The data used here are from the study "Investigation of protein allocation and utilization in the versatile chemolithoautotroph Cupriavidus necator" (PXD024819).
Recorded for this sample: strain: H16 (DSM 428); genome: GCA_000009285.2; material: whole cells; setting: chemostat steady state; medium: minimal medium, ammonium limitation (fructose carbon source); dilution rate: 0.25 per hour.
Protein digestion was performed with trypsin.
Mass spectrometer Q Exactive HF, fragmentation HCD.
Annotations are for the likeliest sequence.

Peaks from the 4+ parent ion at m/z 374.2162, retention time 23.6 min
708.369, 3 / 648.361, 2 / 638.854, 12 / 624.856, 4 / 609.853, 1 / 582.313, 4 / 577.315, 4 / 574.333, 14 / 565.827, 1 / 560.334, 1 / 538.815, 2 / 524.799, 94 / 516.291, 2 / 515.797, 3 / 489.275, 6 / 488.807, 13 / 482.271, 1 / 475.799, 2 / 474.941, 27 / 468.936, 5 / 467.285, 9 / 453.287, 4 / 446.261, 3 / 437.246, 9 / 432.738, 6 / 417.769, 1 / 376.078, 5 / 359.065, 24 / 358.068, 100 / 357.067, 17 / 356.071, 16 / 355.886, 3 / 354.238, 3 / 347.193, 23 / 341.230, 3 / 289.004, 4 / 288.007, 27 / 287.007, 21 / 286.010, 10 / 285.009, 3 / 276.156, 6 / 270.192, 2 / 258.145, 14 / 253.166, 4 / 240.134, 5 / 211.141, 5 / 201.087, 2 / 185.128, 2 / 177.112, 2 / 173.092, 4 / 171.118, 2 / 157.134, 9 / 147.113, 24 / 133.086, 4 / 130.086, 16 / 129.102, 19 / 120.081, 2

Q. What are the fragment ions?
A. 147.113 is y1 | 276.156 is y2 | 347.193 is y3 | 446.261 is y4 | 577.315 is y10++ | 437.246 is y11+++ | 474.941 is y12+++ | 185.128 is b2 | 341.230 is b3 | 171.118 is b3++ | 354.238 is b6++ | 467.285 is b8++ | 524.799 is b9++ | 574.333 is b10++ | 609.853 is b11++ | 129.102 is y1-H2O | 130.086 is y1-NH3 | 258.145 is y2-H2O | 515.797 is b9-H2O++ | 516.291 is b9-NH3++ | 157.134 is a2 | 173.092 is int(AE-CO) | 201.087 is int(AE) | 270.192 is int(LR) | 708.369 is int(PIRPED)

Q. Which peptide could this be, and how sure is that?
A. ALRPIRPEDVAEK
Reliability: 0.99

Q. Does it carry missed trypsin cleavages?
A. Missed sites: 0.